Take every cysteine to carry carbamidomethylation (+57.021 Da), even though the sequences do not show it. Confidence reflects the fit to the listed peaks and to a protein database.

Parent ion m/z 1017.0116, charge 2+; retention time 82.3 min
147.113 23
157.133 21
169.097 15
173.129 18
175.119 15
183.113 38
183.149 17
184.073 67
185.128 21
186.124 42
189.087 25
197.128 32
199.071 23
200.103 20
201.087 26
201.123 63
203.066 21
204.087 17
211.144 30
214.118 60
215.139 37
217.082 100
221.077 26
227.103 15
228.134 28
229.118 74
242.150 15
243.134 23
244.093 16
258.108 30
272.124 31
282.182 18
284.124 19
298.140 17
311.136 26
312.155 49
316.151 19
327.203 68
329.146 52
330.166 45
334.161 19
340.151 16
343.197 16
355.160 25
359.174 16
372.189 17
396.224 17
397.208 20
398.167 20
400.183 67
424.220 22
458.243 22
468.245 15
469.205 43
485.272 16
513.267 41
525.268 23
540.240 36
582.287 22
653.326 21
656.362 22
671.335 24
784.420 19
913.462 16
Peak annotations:
* 221.077 = y2
* 334.161 = y3
* 258.108 = b3
* 329.146 = b4
* 400.183 = b5
* 513.267 = b6
* 671.335 = b8
* 784.420 = b9
* 913.462 = b10
* 203.066 = y2-H2O
* 316.151 = y3-H2O
* 311.136 = b4-H2O
* 582.287 = b7-H2O
* 653.326 = b8-H2O
* 372.189 = a5
* 485.272 = a6
* 272.124 = int(AEA)
* 312.155 = int(LSE-H2O)
* 327.203 = int(INV)
* 330.166 = int(LSE)
* 343.197 = int(AALS)
* 359.174 = int(MIN)
* 458.243 = int(MINV)
ID: GAEAALSALEMINVLSEIDS [fairly high]
Modifications: none; Elemental formula: C86H145N21O33S; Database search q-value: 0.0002; Order not fixed by the main ion series: G1-E3, S7-A8, M11-E17, D19-S20

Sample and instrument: The peptides result from digestion with trypsin. How were the spectra acquired? On Q Exactive, using HCD.